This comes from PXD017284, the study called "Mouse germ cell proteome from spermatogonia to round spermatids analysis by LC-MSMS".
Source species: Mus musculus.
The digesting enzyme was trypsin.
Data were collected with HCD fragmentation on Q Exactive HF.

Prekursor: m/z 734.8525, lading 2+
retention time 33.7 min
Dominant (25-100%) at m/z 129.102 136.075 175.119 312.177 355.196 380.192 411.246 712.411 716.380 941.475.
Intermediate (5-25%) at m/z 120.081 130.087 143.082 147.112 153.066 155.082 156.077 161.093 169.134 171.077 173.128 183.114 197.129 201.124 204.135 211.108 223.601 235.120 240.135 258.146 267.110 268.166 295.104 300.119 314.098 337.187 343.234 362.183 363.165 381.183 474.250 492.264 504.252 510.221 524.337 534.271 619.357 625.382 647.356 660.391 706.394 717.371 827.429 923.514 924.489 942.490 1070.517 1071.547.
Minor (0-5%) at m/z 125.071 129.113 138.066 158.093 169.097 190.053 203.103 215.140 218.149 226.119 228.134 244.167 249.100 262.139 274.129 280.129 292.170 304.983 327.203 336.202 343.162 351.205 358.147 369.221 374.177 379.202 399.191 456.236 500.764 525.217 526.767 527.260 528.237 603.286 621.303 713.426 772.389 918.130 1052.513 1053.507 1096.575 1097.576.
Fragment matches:
* 175.119 = y1
* 312.177 = y2
* 411.246 = y3
* 524.337 = y4
* 625.382 = y5
* 712.411 = y6
* 827.429 = y7
* 941.475 = y8
* 1070.517 = y9
* 211.108 = b2
* 399.191 = b4
* 528.237 = b5
* 158.093 = y1-NH3
* 1052.513 = y9-H2O
* 1053.507 = y9-NH3
* 526.767 = y9-H2O 2+
* 527.260 = y9-NH3 2+
* 621.303 = y11-NH3 2+
* 280.129 = b3-H2O
* 381.183 = b4-H2O
* 510.221 = b5-H2O
* 183.114 = a2
* 129.113 = imm. R
Best match: (-17.03)-QVSTENDSTLVHR 0.99
Formula: C60H97N19O24
Calculated monoisotopic mass: 1467.6954 Da
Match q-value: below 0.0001
Source protein: E3 ubiquitin-protein ligase MYCBP2 (Mycbp2, Q7TPH6)
Position in protein: 1619-1631
Species: Mus musculus
Neutral mass: 1467.690 Da